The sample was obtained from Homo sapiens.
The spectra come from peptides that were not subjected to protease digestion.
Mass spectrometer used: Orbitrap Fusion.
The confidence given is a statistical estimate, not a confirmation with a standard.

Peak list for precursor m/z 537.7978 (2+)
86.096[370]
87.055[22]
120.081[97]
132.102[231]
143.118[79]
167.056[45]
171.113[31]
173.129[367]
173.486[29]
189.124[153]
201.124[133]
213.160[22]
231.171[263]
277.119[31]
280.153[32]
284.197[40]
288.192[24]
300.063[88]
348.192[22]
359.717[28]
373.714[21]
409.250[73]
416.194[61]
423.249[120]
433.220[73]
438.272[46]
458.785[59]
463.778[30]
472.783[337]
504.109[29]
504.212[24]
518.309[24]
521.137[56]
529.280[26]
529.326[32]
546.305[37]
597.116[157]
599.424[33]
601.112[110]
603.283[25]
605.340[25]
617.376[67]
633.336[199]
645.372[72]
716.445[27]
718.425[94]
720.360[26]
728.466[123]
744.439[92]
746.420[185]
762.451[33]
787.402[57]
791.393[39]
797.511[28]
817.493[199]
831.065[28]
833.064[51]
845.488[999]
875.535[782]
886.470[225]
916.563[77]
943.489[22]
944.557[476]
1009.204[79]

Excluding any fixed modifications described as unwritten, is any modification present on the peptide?
Yes, modified as follows: oxidation on M6.

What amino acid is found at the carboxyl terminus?
Leucine or isoleucine [L/I].

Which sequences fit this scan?
#1 GLIAGM(+15.99)DLVGL - 99%

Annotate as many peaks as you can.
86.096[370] imm(L/I)
87.055[22] ?
120.081[97] ?
132.102[231] y1
143.118[79] a2
167.056[45] ?
171.113[31] b2
173.129[367] ?
173.486[29] ?
189.124[153] y2
201.124[133] ?
213.160[22] ?
231.171[263] ?
277.119[31] ?
280.153[32] ?
284.197[40] b3
288.192[24] y3
300.063[88] ?
348.192[22] ?
359.717[28] ?
373.714[21] ?
409.250[73] ?
416.194[61] ?
423.249[120] ?
433.220[73] ?
438.272[46] ?
458.785[59] ?
463.778[30] ?
472.783[337] ?
504.109[29] ?
504.212[24] ?
518.309[24] ?
521.137[56] ?
529.280[26] precursor-NH3^2
529.326[32] ?
546.305[37] ?
597.116[157] ?
599.424[33] ?
601.112[110] ?
603.283[25] ?
605.340[25] ?
617.376[67] ?
633.336[199] ?
645.372[72] ?
716.445[27] ?
718.425[94] ?
720.360[26] y7
728.466[123] ?
744.439[92] ?
746.420[185] ?
762.451[33] ?
787.402[57] b8
791.393[39] y8
797.511[28] ?
817.493[199] ?
831.065[28] ?
833.064[51] ?
845.488[999] ?
875.535[782] ?
886.470[225] b9
916.563[77] ?
943.489[22] b10
944.557[476] ?
1009.204[79] ?
Probably co-isolated: SLFERLVVL (2+), giving b2 201.124, y2 231.171, b3 348.192, y5 599.424, b5 633.336, y6 728.466, b6 746.420, b7 845.488, y7 875.535, b8 944.557